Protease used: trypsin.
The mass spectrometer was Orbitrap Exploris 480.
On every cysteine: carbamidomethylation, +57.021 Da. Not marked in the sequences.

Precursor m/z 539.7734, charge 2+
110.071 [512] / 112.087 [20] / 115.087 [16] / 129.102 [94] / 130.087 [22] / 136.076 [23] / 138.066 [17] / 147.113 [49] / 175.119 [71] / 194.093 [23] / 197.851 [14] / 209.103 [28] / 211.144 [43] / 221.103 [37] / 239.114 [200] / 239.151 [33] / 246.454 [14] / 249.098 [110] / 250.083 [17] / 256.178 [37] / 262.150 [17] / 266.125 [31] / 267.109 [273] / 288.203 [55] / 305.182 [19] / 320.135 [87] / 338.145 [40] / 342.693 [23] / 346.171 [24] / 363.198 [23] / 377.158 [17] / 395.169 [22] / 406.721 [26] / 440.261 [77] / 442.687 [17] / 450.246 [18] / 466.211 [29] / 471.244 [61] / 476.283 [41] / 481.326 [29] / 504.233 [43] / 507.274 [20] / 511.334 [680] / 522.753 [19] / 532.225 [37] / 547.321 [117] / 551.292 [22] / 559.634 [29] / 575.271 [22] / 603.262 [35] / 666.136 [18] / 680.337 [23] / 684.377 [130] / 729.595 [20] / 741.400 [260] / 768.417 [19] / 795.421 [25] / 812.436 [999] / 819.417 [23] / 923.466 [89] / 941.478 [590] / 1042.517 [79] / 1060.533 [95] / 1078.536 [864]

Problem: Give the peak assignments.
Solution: 110.071 (imm H), 112.087 (imm R-NH3), 175.119 (y1+), 209.103 (int HA), 239.114 (a2+), 249.098 (b2-H2O+), 262.150 (y2+), 266.125 (int AGH), 267.109 (b2+), 320.135 (b3-H2O+), 338.145 (b3+), 342.693 (y6++), 346.171 (y3-NH3+), 363.198 (y3+), 377.158 (b4-H2O+), 395.169 (b4+), 406.721 (y8++), 471.244 (y9++), 476.283 (y4+), 504.233 (a5+), 532.225 (b5+), 547.321 (y5+), 575.271 (a6+), 603.262 (b6+), 684.377 (y6+), 741.400 (y7+), 812.436 (y8+), 923.466 (y9-H2O+), 941.478 (y9+), 1078.536 (precursor+)

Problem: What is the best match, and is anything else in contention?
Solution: HEAGHALTSR, secure, 99%

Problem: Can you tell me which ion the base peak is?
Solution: That's y8+ at m/z 812.436, in other words the last 8 residues (AGHALTSR), charge 1+.

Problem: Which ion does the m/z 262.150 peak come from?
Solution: The peak at m/z 262.150 is y2+: the last 2 residues (SR), charge 1+.

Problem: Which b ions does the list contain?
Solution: b2, b3, b4, b5 and b6.